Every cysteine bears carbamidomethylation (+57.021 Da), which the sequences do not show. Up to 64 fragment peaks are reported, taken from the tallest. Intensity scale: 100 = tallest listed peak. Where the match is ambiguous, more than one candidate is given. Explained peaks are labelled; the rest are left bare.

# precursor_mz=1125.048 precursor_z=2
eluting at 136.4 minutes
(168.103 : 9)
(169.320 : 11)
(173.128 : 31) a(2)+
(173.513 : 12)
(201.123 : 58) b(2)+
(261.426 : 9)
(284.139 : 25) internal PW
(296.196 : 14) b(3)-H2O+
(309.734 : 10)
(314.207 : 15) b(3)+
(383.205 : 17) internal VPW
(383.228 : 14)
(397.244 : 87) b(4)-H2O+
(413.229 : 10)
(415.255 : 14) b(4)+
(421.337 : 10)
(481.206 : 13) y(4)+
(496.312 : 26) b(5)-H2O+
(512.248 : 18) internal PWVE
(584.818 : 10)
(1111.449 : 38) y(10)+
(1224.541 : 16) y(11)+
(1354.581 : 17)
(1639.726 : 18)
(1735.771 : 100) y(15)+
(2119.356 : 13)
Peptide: SILTVPWVELGGECNISCSK - highly likely
Calculated mass: 2248.0868 Da
Share of listed intensity explained: 77%
Protein match: Oxysterol-binding protein (osbpl9, A0A8C4IVV2)
Position in protein: 580-599
Taxon: Dicentrarchus labrax

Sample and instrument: Source species: Dicentrarchus labrax. Experimental condition: material: liver; time: 85 days of feeding. Protease: trypsin. Measurements were performed with Q Exactive as the instrument.